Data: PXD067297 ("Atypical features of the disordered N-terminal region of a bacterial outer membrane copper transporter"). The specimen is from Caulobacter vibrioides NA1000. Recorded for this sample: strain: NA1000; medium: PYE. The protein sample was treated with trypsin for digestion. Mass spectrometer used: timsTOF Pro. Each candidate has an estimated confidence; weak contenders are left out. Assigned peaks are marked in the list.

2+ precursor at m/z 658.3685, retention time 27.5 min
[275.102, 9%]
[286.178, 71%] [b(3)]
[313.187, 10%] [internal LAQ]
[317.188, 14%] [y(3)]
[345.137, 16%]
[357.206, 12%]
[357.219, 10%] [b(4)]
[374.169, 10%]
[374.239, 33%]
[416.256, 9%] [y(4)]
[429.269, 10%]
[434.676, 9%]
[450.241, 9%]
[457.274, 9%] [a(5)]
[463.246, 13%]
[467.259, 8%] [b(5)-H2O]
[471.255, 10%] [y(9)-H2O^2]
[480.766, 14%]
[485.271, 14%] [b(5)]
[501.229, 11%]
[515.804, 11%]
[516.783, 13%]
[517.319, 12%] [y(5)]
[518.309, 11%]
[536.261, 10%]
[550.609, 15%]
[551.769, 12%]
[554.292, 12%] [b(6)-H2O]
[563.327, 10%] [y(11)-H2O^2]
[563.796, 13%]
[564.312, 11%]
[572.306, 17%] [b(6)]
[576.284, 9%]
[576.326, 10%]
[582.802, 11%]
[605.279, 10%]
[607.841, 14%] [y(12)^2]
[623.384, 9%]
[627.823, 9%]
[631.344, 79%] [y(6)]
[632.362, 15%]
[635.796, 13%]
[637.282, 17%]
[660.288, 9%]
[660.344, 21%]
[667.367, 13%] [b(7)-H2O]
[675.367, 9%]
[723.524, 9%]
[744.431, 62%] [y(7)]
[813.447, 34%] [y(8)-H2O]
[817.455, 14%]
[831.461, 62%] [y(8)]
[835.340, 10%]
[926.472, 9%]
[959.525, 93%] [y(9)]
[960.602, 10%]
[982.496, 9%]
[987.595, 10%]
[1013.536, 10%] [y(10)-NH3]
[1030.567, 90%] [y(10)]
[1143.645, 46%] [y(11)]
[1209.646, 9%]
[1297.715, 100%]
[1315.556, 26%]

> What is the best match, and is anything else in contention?
TALAQSINTVAAR
P(correct): 99%
Competing matches: none in contention

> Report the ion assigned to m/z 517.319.
m/z: 517.319 | Ion: y(5) | Description: the last 5 residues (TVAAR), charge 1+

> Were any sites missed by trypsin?
No missed cleavages.

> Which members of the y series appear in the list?
y3, y4, y5, y6, y7, y8, y9, y10, y11 and y12.